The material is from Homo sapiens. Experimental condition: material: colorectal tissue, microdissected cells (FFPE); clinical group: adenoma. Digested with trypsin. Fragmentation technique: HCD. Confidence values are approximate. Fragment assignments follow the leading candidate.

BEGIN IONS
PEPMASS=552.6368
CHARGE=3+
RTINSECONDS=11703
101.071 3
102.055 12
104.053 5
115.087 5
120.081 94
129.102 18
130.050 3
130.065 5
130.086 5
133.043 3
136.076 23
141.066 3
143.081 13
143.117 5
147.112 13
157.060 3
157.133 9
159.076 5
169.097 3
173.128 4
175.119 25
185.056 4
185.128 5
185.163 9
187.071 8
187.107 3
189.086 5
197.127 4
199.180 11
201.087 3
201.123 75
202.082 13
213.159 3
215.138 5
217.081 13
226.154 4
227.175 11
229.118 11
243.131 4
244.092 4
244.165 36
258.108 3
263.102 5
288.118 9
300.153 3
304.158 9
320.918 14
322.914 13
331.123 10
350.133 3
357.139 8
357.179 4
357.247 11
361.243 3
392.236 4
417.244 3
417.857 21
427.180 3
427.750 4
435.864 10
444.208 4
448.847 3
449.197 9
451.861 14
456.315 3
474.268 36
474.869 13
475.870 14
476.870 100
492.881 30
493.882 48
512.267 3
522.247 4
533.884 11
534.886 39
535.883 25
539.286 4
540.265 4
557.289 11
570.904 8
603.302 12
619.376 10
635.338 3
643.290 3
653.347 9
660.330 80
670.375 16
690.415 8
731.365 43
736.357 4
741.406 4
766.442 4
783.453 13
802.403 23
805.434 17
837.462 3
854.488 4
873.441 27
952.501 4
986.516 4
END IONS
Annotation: immonium E (102.06) | y1 (175.12) | b2-NH3 (185.06) | b2 (202.08) | internal-GEG (244.09) | internal-AGE (258.11) | internal-EGL (300.15) | y2 (304.16) | b3 (331.12) | y7-H2O(2+) (357.18) | y3 (417.24) | b4-NH3 (427.18) | b4 (444.21) | y4 (474.27) | b5-H2O (539.29) | b5-NH3 (540.27) | b5 (557.29) | y5 (603.30) | b6-NH3 (653.35) | y6 (660.33) | b6 (670.38) | y7 (731.37) | b7-NH3 (766.44) | b7 (783.45) | y8 (802.40) | b8-NH3 (837.46) | b8 (854.49) | y9 (873.44) | y10 (986.52)
Possible identities:
#1 SNELLLLAAAGEGLER, 99%
Elemental formula: C71H122N20O25
Calculated mass: 1654.8890 Da
Error: -0.3 ppm
Cleavages seen: 14 of 15
Protein: Mitochondrial protein C2orf69 (C2orf69, Q8N8R5)
Protein's organism: Homo sapiens
Precursor neutral mass: 1654.889 Da